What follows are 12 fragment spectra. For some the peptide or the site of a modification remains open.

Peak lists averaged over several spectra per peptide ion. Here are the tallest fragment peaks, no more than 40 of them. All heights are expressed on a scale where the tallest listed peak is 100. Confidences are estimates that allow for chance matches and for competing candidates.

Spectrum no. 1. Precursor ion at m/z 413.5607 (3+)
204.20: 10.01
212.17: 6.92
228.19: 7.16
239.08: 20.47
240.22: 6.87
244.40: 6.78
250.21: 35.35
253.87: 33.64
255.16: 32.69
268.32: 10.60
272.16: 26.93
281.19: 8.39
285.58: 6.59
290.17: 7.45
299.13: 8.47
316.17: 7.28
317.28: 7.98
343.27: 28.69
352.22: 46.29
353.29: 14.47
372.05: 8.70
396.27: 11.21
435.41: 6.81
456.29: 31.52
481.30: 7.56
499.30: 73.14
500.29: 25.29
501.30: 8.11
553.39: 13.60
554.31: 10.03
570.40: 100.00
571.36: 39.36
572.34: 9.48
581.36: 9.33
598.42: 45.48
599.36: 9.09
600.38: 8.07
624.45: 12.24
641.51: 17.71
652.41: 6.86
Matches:
- HTIM(+15.99)VANLAPR: 0.99
Share of listed intensity explained: 67%
Ions assigned:
204.20: 10.01 <?>
212.17: 6.92 <?>
228.19: 7.16 <?>
239.08: 20.47 <b2>
240.22: 6.87 <?>
244.40: 6.78 <?>
250.21: 35.35 <b4^2>
253.87: 33.64 <?>
255.16: 32.69 <?>
268.32: 10.60 <?>
272.16: 26.93 <y2>
281.19: 8.39 <?>
285.58: 6.59 <y5^2>
290.17: 7.45 <?>
299.13: 8.47 <?>
316.17: 7.28 <?>
317.28: 7.98 <?>
343.27: 28.69 <y3>
352.22: 46.29 <b3>
353.29: 14.47 <b3+i>
372.05: 8.70 <?>
396.27: 11.21 <?>
435.41: 6.81 <?>
456.29: 31.52 <y4>
481.30: 7.56 <b4-H2O>
499.30: 73.14 <b4>
500.29: 25.29 <b4+i>
501.30: 8.11 <?>
553.39: 13.60 <?>
554.31: 10.03 <?>
570.40: 100.00 <y5>
571.36: 39.36 <y5+i>
572.34: 9.48 <?>
581.36: 9.33 <?>
598.42: 45.48 <b5>
599.36: 9.09 <b5+i>
600.38: 8.07 <?>
624.45: 12.24 <?>
641.51: 17.71 <y6>
652.41: 6.86 <?>

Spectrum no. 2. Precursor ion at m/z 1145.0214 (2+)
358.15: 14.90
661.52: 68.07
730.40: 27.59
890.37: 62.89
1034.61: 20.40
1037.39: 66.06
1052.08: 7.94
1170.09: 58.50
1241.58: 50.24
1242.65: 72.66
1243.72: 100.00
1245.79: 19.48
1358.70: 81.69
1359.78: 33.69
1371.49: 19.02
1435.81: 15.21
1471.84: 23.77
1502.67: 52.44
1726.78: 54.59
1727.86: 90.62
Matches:
- LFSTNPQMEGFFYMASQYK: 0.60
- anything else: 0.40
Ions assigned:
358.15: 14.90 <?>
661.52: 68.07 <?>
730.40: 27.59 <?>
890.37: 62.89 <y7>
1034.61: 20.40 <?>
1037.39: 66.06 <y8>
1052.08: 7.94 <?>
1170.09: 58.50 <?>
1241.58: 50.24 <y10>
1242.65: 72.66 <?>
1243.72: 100.00 <?>
1245.79: 19.48 <?>
1358.70: 81.69 <?>
1359.78: 33.69 <?>
1371.49: 19.02 <a12>
1435.81: 15.21 <?>
1471.84: 23.77 <?>
1502.67: 52.44 <?>
1726.78: 54.59 <y14>
1727.86: 90.62 <?>

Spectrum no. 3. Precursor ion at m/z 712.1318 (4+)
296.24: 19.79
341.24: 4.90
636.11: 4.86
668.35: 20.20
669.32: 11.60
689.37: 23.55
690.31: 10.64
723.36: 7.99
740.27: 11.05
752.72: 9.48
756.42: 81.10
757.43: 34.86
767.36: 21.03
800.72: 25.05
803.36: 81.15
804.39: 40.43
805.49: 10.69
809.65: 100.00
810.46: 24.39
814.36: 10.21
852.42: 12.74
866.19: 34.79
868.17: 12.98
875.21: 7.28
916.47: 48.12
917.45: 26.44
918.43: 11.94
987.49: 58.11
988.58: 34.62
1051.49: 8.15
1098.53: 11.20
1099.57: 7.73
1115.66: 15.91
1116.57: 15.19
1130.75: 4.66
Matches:
- PVVSDGLVLIHTSNGQLQALNEADGAVK: 0.90
Share of listed intensity explained: 68%
Ions assigned:
296.24: 19.79 <b3>
341.24: 4.90 <?>
636.11: 4.86 <?>
668.35: 20.20 <b7>
669.32: 11.60 <b7+i>
689.37: 23.55 <y7>
690.31: 10.64 <y7+i>
723.36: 7.99 <?>
740.27: 11.05 <?>
752.72: 9.48 <?>
756.42: 81.10 <?>
757.43: 34.86 <?>
767.36: 21.03 <b8>
800.72: 25.05 <?>
803.36: 81.15 <y8>
804.39: 40.43 <y8+i>
805.49: 10.69 <?>
809.65: 100.00 <b16^2>
810.46: 24.39 <?>
814.36: 10.21 <?>
852.42: 12.74 <a9>
866.19: 34.79 <b17^2>
868.17: 12.98 <?>
875.21: 7.28 <?>
916.47: 48.12 <y9>
917.45: 26.44 <y9+i>
918.43: 11.94 <?>
987.49: 58.11 <y10>
988.58: 34.62 <y10+i>
1051.49: 8.15 <?>
1098.53: 11.20 <y11-NH3>
1099.57: 7.73 <y11-NH3+i>
1115.66: 15.91 <y11>
1116.57: 15.19 <?>
1130.75: 4.66 <b11>

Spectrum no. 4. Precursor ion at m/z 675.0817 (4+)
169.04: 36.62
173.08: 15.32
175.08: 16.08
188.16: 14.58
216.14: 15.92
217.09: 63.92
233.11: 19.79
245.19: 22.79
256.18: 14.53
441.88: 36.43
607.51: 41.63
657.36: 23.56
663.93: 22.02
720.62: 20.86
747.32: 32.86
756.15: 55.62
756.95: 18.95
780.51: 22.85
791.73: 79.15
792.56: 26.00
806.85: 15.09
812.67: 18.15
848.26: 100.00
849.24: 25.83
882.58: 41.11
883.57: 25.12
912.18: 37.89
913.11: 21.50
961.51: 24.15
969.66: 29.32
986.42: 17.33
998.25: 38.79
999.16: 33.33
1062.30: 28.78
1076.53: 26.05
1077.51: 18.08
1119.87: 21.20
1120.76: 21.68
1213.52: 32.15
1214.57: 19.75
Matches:
- IMNTN(+0.98)GAGDGALAALLHDITANSYHR: 0.85
- IMN(+0.98)TNGAGDGALAALLHDITANSYHR: 0.15
Share of listed intensity explained: 65%
Ions assigned for the first candidate:
169.04: 36.62 <?>
173.08: 15.32 <?>
175.08: 16.08 <y1>
188.16: 14.58 <?>
216.14: 15.92 <?>
217.09: 63.92 <a2>
233.11: 19.79 <?>
245.19: 22.79 <b2>
256.18: 14.53 <?>
441.88: 36.43 <?>
607.51: 41.63 <y10^2>
657.36: 23.56 <?>
663.93: 22.02 <y11^2>
720.62: 20.86 <y12^2>
747.32: 32.86 <y6>
756.15: 55.62 <y13^2>
756.95: 18.95 <?>
780.51: 22.85 <y23^3>
791.73: 79.15 <y14^2>
792.56: 26.00 <?>
806.85: 15.09 <?>
812.67: 18.15 <?>
848.26: 100.00 <y7 or y15^2>
849.24: 25.83 <?>
882.58: 41.11 <?>
883.57: 25.12 <?>
912.18: 37.89 <y17^2>
913.11: 21.50 <?>
961.51: 24.15 <y8>
969.66: 29.32 <y18^2>
986.42: 17.33 <b11-NH3>
998.25: 38.79 <y19^2>
999.16: 33.33 <?>
1062.30: 28.78 <y21^2>
1076.53: 26.05 <y9>
1077.51: 18.08 <y9+i>
1119.87: 21.20 <y22^2>
1120.76: 21.68 <?>
1213.52: 32.15 <y10>
1214.57: 19.75 <y10+i>

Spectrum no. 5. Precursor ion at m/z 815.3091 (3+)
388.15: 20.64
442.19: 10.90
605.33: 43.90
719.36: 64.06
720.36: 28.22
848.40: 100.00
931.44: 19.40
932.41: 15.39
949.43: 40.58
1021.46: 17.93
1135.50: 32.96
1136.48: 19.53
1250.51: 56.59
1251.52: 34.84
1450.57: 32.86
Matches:
- RDDFANETADDAEAGDSEEEEE: 0.90
Share of listed intensity explained: 92%
Ions assigned:
388.15: 20.64 <y3-H2O>
442.19: 10.90 <?>
605.33: 43.90 <b5>
719.36: 64.06 <b6>
720.36: 28.22 <b6+i>
848.40: 100.00 <b7>
931.44: 19.40 <b8-H2O>
932.41: 15.39 <?>
949.43: 40.58 <b8>
1021.46: 17.93 <?>
1135.50: 32.96 <b10>
1136.48: 19.53 <b10+i>
1250.51: 56.59 <b11>
1251.52: 34.84 <b11+i>
1450.57: 32.86 <b13>

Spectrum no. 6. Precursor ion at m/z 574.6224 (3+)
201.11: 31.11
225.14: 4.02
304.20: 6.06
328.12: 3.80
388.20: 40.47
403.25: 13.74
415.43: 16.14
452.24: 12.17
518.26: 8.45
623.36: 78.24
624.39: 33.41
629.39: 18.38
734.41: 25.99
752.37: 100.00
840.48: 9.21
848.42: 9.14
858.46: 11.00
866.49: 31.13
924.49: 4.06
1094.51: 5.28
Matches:
- MQQLQN(+0.98)IIETAFER: 0.90
Share of listed intensity explained: 69%
Ions assigned:
201.11: 31.11 <?>
225.14: 4.02 <?>
304.20: 6.06 <y2>
328.12: 3.80 <?>
388.20: 40.47 <b3>
403.25: 13.74 <?>
415.43: 16.14 <?>
452.24: 12.17 <?>
518.26: 8.45 <?>
623.36: 78.24 <y5>
624.39: 33.41 <y5+i>
629.39: 18.38 <b5>
734.41: 25.99 <y6-H2O>
752.37: 100.00 <y6>
840.48: 9.21 <b7-NH3>
848.42: 9.14 <y7-NH3>
858.46: 11.00 <?>
866.49: 31.13 <?>
924.49: 4.06 <?>
1094.51: 5.28 <?>

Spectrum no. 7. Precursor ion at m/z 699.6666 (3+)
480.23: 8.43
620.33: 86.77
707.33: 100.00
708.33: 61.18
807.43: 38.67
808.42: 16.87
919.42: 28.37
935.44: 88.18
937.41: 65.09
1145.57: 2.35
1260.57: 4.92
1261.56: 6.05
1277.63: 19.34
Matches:
- NHLN(+0.98)GNGVEIIDISPMGC(+57.02)R: 0.50
- NHLNGN(+0.98)GVEIIDISPMGC(+57.02)R: 0.25
- N(+0.98)HLNGNGVEIIDISPMGC(+57.02)R: 0.10
Ions assigned for the first candidate:
480.23: 8.43 <b4>
620.33: 86.77 <y5>
707.33: 100.00 <y6>
708.33: 61.18 <?>
807.43: 38.67 <b8>
808.42: 16.87 <b8+i>
919.42: 28.37 <b9-NH3>
935.44: 88.18 <y8>
937.41: 65.09 <?>
1145.57: 2.35 <b11-NH3>
1260.57: 4.92 <b12-NH3>
1261.56: 6.05 <?>
1277.63: 19.34 <b12>

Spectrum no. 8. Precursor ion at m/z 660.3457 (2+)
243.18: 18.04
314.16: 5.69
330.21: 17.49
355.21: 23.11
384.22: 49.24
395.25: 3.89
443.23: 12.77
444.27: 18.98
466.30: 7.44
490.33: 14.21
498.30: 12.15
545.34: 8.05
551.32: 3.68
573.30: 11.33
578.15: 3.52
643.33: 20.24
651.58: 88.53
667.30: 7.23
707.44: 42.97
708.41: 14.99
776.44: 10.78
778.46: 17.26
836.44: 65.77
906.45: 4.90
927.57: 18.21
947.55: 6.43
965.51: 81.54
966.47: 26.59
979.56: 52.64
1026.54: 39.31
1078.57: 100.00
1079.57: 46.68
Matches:
- QLLEEAFGGVKE: 0.90
Share of listed intensity explained: 67%
Ions assigned:
243.18: 18.04 <?>
314.16: 5.69 <?>
330.21: 17.49 <?>
355.21: 23.11 <b3>
384.22: 49.24 <?>
395.25: 3.89 <?>
443.23: 12.77 <?>
444.27: 18.98 <?>
466.30: 7.44 <b4-H2O>
490.33: 14.21 <?>
498.30: 12.15 <?>
545.34: 8.05 <?>
551.32: 3.68 <?>
573.30: 11.33 <?>
578.15: 3.52 <?>
643.33: 20.24 <?>
651.58: 88.53 <parent-H2O^2>
667.30: 7.23 <b6-NH3>
707.44: 42.97 <y7>
708.41: 14.99 <y7+i>
776.44: 10.78 <?>
778.46: 17.26 <?>
836.44: 65.77 <y8>
906.45: 4.90 <?>
927.57: 18.21 <b9-H2O>
947.55: 6.43 <y9-H2O>
965.51: 81.54 <y9>
966.47: 26.59 <y9+i>
979.56: 52.64 <?>
1026.54: 39.31 <b10-H2O>
1078.57: 100.00 <y10>
1079.57: 46.68 <y10+i>

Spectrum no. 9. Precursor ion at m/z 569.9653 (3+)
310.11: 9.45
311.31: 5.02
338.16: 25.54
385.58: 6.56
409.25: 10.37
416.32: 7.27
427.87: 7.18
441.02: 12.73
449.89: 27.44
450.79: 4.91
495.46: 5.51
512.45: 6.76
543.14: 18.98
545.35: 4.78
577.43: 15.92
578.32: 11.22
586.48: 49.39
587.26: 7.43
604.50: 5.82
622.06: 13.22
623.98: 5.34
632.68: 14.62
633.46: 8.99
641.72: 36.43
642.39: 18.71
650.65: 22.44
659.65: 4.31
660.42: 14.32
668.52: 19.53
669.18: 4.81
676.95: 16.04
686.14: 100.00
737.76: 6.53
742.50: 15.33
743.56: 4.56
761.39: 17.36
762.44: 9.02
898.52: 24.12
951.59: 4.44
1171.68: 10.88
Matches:
- Q(-17.03)LIAQSWHTDEIRK: 0.99
Share of listed intensity explained: 67%
Ions assigned:
310.11: 9.45 <?>
311.31: 5.02 <?>
338.16: 25.54 <b3>
385.58: 6.56 <?>
409.25: 10.37 <b4>
416.32: 7.27 <y3>
427.87: 7.18 <?>
441.02: 12.73 <?>
449.89: 27.44 <y7^2>
450.79: 4.91 <?>
495.46: 5.51 <y12^3>
512.45: 6.76 <?>
543.14: 18.98 <y8^2>
545.35: 4.78 <y4>
577.43: 15.92 <y9-H2O^2>
578.32: 11.22 <?>
586.48: 49.39 <y9^2>
587.26: 7.43 <?>
604.50: 5.82 <?>
622.06: 13.22 <?>
623.98: 5.34 <?>
632.68: 14.62 <?>
633.46: 8.99 <?>
641.72: 36.43 <?>
642.39: 18.71 <y5-H2O>
650.65: 22.44 <y10^2>
659.65: 4.31 <?>
660.42: 14.32 <y5>
668.52: 19.53 <?>
669.18: 4.81 <?>
676.95: 16.04 <y11-H2O^2>
686.14: 100.00 <y11^2>
737.76: 6.53 <?>
742.50: 15.33 <y12^2>
743.56: 4.56 <?>
761.39: 17.36 <y6>
762.44: 9.02 <y6+i>
898.52: 24.12 <y7>
951.59: 4.44 <?>
1171.68: 10.88 <y9>

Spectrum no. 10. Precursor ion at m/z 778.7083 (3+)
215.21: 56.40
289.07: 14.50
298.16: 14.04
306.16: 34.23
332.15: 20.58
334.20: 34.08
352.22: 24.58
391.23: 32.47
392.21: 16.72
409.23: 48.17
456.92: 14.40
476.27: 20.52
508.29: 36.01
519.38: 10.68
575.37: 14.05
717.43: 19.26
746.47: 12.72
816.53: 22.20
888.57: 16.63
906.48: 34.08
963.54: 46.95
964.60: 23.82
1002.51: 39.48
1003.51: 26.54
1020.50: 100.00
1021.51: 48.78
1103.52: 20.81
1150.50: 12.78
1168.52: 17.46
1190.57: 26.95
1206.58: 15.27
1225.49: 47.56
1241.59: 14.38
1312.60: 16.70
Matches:
- ELTTVMSNSFGFGGTN(+0.98)ATLVMR: 0.60
- anything else: 0.40
Ions assigned:
215.21: 56.40 <a2>
289.07: 14.50 <y2-NH3>
298.16: 14.04 <?>
306.16: 34.23 <y2>
332.15: 20.58 <?>
334.20: 34.08 <?>
352.22: 24.58 <?>
391.23: 32.47 <?>
392.21: 16.72 <?>
409.23: 48.17 <?>
456.92: 14.40 <?>
476.27: 20.52 <?>
508.29: 36.01 <?>
519.38: 10.68 <?>
575.37: 14.05 <b11-H2O^2 or y11-H2O^2>
717.43: 19.26 <?>
746.47: 12.72 <?>
816.53: 22.20 <?>
888.57: 16.63 <y8-H2O>
906.48: 34.08 <y8>
963.54: 46.95 <y9>
964.60: 23.82 <y9+i>
1002.51: 39.48 <y10-H2O>
1003.51: 26.54 <?>
1020.50: 100.00 <y10>
1021.51: 48.78 <y10+i>
1103.52: 20.81 <y21^2>
1150.50: 12.78 <b11-NH3 or y11-NH3>
1168.52: 17.46 <?>
1190.57: 26.95 <?>
1206.58: 15.27 <y12-H2O>
1225.49: 47.56 <?>
1241.59: 14.38 <?>
1312.60: 16.70 <?>

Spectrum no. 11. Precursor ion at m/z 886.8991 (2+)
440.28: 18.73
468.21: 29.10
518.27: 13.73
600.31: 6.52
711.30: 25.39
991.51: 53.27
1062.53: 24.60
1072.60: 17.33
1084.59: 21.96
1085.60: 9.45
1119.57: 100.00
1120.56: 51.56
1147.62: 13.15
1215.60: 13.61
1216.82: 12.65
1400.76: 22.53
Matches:
- Q(-17.03)LENWGATC(+57.02)ITPDER: 0.90
Share of listed intensity explained: 71%
Ions assigned:
440.28: 18.73 <a4>
468.21: 29.10 <b4>
518.27: 13.73 <?>
600.31: 6.52 <y5-NH3>
711.30: 25.39 <b6>
991.51: 53.27 <y8>
1062.53: 24.60 <y9>
1072.60: 17.33 <?>
1084.59: 21.96 <?>
1085.60: 9.45 <?>
1119.57: 100.00 <y10>
1120.56: 51.56 <y10+i>
1147.62: 13.15 <?>
1215.60: 13.61 <?>
1216.82: 12.65 <?>
1400.76: 22.53 <?>

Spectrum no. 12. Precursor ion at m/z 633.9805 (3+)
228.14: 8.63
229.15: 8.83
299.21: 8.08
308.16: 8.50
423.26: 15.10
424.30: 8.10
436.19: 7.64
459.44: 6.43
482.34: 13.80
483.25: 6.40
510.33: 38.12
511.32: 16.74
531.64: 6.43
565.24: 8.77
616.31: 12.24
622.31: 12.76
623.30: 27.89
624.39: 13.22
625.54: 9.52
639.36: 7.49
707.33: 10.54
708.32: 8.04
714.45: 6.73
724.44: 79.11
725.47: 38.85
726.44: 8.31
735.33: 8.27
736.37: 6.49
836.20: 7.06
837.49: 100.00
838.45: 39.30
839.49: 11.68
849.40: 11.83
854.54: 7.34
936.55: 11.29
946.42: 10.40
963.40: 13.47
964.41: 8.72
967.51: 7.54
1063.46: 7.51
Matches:
- FC(+57.02)GAEGLNN(+0.98)VITLSTFR: 0.80
- FC(+57.02)GAEGLN(+0.98)NVITLSTFR: 0.20
Ions assigned for the first candidate:
228.14: 8.63 <?>
229.15: 8.83 <?>
299.21: 8.08 <?>
308.16: 8.50 <b2>
423.26: 15.10 <y3>
424.30: 8.10 <?>
436.19: 7.64 <b4>
459.44: 6.43 <?>
482.34: 13.80 <?>
483.25: 6.40 <?>
510.33: 38.12 <y4>
511.32: 16.74 <y4+i>
531.64: 6.43 <?>
565.24: 8.77 <b5>
616.31: 12.24 <?>
622.31: 12.76 <b6>
623.30: 27.89 <y5>
624.39: 13.22 <y5+i>
625.54: 9.52 <?>
639.36: 7.49 <b12^2>
707.33: 10.54 <a7 or y6-NH3>
708.32: 8.04 <?>
714.45: 6.73 <?>
724.44: 79.11 <y6>
725.47: 38.85 <y6+i>
726.44: 8.31 <?>
735.33: 8.27 <b7>
736.37: 6.49 <?>
836.20: 7.06 <?>
837.49: 100.00 <y7>
838.45: 39.30 <y7+i>
839.49: 11.68 <?>
849.40: 11.83 <b8>
854.54: 7.34 <b16-H2O^2>
936.55: 11.29 <y8>
946.42: 10.40 <b9-H2O>
963.40: 13.47 <?>
964.41: 8.72 <?>
967.51: 7.54 <?>
1063.46: 7.51 <b10>

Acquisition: The sample derives from Escherichia coli. Spectra were acquired by HCD fragmentation. Fragment tolerance: 0.5 m/z.